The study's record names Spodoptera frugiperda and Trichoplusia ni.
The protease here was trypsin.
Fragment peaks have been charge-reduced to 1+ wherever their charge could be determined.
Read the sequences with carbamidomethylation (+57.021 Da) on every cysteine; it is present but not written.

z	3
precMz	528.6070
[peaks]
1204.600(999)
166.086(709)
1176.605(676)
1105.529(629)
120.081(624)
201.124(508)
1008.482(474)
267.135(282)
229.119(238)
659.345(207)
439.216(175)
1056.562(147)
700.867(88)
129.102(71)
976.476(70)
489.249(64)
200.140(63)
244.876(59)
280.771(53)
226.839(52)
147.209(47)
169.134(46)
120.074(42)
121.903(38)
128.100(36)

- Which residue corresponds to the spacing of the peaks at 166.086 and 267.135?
  The gap equals 101.049 and corresponds to threonine (T), which has a residue mass of 101.048.

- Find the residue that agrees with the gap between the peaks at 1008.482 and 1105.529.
  The observed gap, 97.047, agrees with the residue mass of proline (P), 97.053.

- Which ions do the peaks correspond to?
  166.086 = y1 +F; 267.135 = y2 +T; 229.119 = b2 +DI; 1008.482 = b8; 1105.529 = b9 +P; 1204.600 = b10 +V; 659.345 = b11^2 +L; 439.216 = b4-H2O; 700.867 = b12-H2O^2; 201.124 = a2; 1176.605 = a10; 120.081 = imm. F

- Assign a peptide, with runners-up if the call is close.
  DILDHREEPVLTF
Assignment confidence: 99%

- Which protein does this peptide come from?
  Uncharacterized protein KIAA0930 homolog isoform X1 (LOC118263362, A0A9R0CW78, Spodoptera frugiperda), residues 416 to 428; the same sequence is also encoded elsewhere (other genes: 2).